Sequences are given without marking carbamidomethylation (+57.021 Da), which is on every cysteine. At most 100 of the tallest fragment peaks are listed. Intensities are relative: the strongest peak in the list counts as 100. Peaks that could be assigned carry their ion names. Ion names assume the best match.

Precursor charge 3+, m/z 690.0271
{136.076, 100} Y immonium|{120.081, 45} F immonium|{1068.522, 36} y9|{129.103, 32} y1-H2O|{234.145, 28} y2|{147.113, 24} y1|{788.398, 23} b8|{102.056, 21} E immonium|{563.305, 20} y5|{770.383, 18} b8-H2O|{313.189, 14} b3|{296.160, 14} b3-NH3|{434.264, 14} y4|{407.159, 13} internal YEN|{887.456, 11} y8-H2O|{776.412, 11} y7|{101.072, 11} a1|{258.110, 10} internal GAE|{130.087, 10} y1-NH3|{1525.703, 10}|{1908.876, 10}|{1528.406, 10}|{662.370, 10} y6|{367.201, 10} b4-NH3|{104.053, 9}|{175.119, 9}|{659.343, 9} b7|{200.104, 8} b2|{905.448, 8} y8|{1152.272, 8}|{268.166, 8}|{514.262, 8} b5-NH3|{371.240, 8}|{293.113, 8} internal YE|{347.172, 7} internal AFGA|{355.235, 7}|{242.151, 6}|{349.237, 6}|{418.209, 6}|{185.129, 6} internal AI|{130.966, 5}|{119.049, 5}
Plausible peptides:
1. QAIAFGAEIVYENVESLSK | 99%
Modifications: none; Chemical formula: C93H146N22O31; Monoisotopic mass: 2067.0524 Da; Precursor mass error: +3.4 ppm; Source protein: Thioredoxin reductase (trxB, A0A0B7GWQ5); Position in protein: 70-88; Precursor neutral mass: 2067.059 Da

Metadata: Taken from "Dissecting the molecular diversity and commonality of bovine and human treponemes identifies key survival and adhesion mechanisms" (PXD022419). The sample: material: cell pellet. Digestion protease: trypsin. The spectra were recorded on Q Exactive.